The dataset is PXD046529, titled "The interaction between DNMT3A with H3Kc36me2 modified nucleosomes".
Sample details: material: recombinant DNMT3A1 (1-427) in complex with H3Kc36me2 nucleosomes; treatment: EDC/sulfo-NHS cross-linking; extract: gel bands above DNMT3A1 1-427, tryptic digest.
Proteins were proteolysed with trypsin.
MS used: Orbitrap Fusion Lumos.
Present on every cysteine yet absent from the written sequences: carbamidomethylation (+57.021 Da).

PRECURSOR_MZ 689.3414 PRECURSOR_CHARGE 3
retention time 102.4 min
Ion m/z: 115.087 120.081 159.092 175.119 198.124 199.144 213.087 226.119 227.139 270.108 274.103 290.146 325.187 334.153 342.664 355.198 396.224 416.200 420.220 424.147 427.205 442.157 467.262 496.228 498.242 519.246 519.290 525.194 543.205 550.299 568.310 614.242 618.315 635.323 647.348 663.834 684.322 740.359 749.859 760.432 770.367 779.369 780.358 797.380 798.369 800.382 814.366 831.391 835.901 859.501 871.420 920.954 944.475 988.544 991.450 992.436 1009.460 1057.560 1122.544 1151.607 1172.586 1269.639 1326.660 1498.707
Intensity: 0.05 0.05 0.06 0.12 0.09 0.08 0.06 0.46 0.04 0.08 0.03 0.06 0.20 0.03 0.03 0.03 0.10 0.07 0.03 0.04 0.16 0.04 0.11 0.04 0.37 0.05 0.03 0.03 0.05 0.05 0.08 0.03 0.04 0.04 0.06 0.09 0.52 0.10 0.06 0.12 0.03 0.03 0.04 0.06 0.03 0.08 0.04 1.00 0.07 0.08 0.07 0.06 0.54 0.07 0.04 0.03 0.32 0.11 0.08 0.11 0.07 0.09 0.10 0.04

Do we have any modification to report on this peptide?
Modifications to report: none.

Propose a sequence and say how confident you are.
1. PQVAATGDGPDIIFWAHDR	99%

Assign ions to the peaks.
- y1, 175.119
- y2, 290.146
- y3, 427.205
- y4, 498.242
- y5, 684.322
- y5²⁺, 342.664
- y6, 831.391
- y6²⁺, 416.200
- y7, 944.475
- y8, 1057.560
- y9, 1172.586
- y10, 1269.639
- y10²⁺, 635.323
- y11, 1326.660
- y11²⁺, 663.834
- y13, 1498.707
- y13²⁺, 749.859
- y14²⁺, 800.382
- y15²⁺, 835.901
- y16²⁺, 871.420
- y17²⁺, 920.954
- b2, 226.119
- b3, 325.187
- b4, 396.224
- b5, 467.262
- b6, 568.310
- b8, 740.359
- b9, 797.380
- b11, 1009.460
- b12, 1122.544
- y5-NH3²⁺, 334.153
- y6-NH3, 814.366
- b6-H2O, 550.299
- b9-H2O, 779.369
- b9-NH3, 780.358
- b11-H2O, 991.450
- b11-NH3, 992.436
- a2, 198.124
- internal-PD, 213.087
- internal-DGP, 270.108
- internal-TGD, 274.103
- immonium F, 120.081
- immonium W, 159.092

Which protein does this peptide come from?
Maltose/maltodextrin-binding periplasmic protein (malE, P0AEX9, Escherichia coli), residues 74 to 92.

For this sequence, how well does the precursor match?
Error in ppm: +0.3 (calculated m/z 689.3412).

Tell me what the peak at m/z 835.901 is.
Ion y15²⁺ is the peak at m/z 835.901: the last 15 residues (ATGDGPDIIFWAHDR), charge 2+.

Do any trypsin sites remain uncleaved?
Missed sites: 0.